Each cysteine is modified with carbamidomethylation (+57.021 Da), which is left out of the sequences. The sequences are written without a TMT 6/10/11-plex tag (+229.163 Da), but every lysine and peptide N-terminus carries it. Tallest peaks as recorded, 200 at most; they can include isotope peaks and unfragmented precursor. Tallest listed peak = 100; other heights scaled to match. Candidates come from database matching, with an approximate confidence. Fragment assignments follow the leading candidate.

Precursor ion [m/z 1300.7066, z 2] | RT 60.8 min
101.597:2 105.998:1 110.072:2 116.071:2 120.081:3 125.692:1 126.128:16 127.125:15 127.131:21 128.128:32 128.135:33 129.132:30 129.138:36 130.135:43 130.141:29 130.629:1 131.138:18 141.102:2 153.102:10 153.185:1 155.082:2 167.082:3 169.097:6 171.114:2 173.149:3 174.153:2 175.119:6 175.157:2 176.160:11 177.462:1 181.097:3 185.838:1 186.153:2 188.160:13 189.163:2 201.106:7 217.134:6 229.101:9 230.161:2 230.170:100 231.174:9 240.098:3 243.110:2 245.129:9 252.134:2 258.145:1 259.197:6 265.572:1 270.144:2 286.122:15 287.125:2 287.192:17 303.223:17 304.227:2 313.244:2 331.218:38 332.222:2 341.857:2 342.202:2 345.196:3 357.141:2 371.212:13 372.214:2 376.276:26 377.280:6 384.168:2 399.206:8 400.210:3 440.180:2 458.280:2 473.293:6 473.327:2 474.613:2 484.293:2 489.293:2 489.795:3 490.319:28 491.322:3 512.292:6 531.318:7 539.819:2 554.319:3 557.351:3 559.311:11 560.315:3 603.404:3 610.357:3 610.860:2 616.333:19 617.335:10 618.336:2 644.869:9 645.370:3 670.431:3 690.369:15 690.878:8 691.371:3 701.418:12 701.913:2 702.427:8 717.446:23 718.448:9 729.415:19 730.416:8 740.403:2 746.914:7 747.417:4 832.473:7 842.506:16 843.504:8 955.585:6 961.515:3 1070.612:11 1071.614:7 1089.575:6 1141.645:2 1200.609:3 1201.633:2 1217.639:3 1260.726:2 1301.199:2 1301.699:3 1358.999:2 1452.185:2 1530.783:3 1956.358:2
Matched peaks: y1 (376.276); y2 (490.319); y3 (603.404); y4 (717.446); y5 (832.473); y6 (961.515); y7 (1089.575); y8 (1217.639); b1 (331.218); b3 (559.311); b4 (616.333); b5 (729.415); b6 (842.506); b7 (955.585); b8 (1070.612); b9 (1141.645); y2-17 (473.293); y8-17 (1200.609); a1 (303.223); a3 (531.318); a5 (701.418); int. PMG (286.122); int. ILD (342.202); int. PMGI (399.206); int. PMGII (512.292); intact tag (230.170); reporter ion (126.128); reporter ion (127.125); reporter ion (127.131); reporter ion (128.128); reporter ion (128.135); reporter ion (129.132); reporter ion (129.138); reporter ion (130.135); reporter ion (130.141); reporter ion (131.138); intact tag isotope (231.174); int. PMG isotope (287.125); a1 isotope (304.227); b1 isotope (332.222); y1 isotope (377.280); int. PMGI isotope (400.210); y2 isotope (491.322); b3 isotope (560.315); b4 isotope (617.335); b4 2nd isotope (618.336); a5 isotope (702.427); y4 isotope (718.448); b5 isotope (730.416); b6 isotope (843.504); b8 isotope (1071.614)
Hits:
  TPMGIILDALEQQEDNINK (confidence 99%)
Modifications: only the fixed ones | Formula: C107[13C]8H192N26[15N]2O37S | Error: +2.1 ppm | Matched intensity: 73% | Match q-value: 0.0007 | Organism: Mus musculus | Measured neutral mass: 2599.399 Da | Residues the ladder does not order: P2-M3, L10-E11

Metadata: Taxon: Mus musculus. Proteome profiling of tibialis anterior muscle from wild-type C57BL/6 mice and two dystrophin-deficient Duchenne muscular dystrophy models (mdx and mdx52) at three ages, with three mice per group. Each age was analysed as one TMT10 set containing all three genotypes, then fractionated by peptide isoelectric focusing. Experimental condition: strain: C57BL/6 background; material: tibialis anterior muscle; health: mixed: healthy and Duchenne muscular dystrophy models; time: 80 weeks of age; multiplexed genotypes: wild type, mdx, mdx52 (3 mice each); fraction: IEF fraction 17. The enzyme used for digestion was trypsin. MS2 spectra: HCD, acquired on Q Exactive.